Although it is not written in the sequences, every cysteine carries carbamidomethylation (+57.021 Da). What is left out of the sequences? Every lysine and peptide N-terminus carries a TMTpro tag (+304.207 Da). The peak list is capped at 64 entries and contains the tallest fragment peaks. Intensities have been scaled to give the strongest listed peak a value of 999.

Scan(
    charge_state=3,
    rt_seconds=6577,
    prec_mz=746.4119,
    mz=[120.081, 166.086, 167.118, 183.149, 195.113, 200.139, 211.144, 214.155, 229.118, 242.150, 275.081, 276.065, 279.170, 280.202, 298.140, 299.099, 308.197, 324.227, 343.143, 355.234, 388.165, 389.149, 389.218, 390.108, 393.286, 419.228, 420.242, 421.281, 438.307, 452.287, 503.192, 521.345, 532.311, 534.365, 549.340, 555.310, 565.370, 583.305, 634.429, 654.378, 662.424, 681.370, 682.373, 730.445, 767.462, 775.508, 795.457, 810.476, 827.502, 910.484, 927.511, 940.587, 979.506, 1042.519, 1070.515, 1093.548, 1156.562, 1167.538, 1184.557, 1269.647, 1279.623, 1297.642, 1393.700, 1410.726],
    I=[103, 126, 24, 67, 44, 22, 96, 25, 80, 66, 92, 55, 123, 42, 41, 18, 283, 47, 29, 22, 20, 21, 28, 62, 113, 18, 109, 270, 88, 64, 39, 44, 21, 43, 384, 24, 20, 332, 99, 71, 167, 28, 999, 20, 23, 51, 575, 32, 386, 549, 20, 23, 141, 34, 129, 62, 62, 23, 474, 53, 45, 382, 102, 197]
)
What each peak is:
166.086,y1
279.170,y2
730.445,y6
827.502,y7
940.587,y8
420.242,b1
583.305,b2
682.373,b3
795.457,b4
910.484,b5
1070.515,b6
1184.557,b7
1297.642,b8
1410.726,b9
389.218,y3-H2O
810.476,y7-NH3
1167.538,b7-NH3
1279.623,b8-H2O
1393.700,b9-NH3
555.310,a2
654.378,a3
767.462,a4
1042.519,a6
1156.562,a7
1269.647,a8
167.118,internal PP-CO
183.149,internal LP-CO
195.113,internal PP
211.144,internal LP
214.155,internal LQ-CO
229.118,internal LD
242.150,internal LQ
275.081,internal CN
276.065,internal DC
308.197,internal LPP
324.227,internal ILP
355.234,internal LLQ
388.165,internal CNI
389.149,internal LDC
390.108,internal DCN
421.281,internal ILPP
452.287,internal PLLQ
503.192,internal LDCN
549.340,internal PPLLQ
565.370,internal PLLQL
662.424,internal PPLLQL
120.081,immonium F
Interpretation: DYVLDCNILPPLLQLF
Chance of being right: 0.99
Not ruled out: nothing close
Molecular formula: C99[13C]7H166N20[15N]2O28S
Theoretical neutral mass: 2236.2138 Da
Precursor error: +0.0 ppm
Bonds covered: 12 of 15
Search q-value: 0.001
Source protein: Importin subunit alpha-5 (Kpna1, P83953)
Species: Rattus norvegicus
Measured neutral mass: 2236.214 Da
Cleavage: one end was not made by the enzyme

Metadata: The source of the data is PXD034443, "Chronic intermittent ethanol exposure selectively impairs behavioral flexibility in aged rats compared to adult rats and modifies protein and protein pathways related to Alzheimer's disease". The sample originates from Rattus norvegicus. Proteolytic enzyme: trypsin. The mass spectrometer was Q Exactive HF.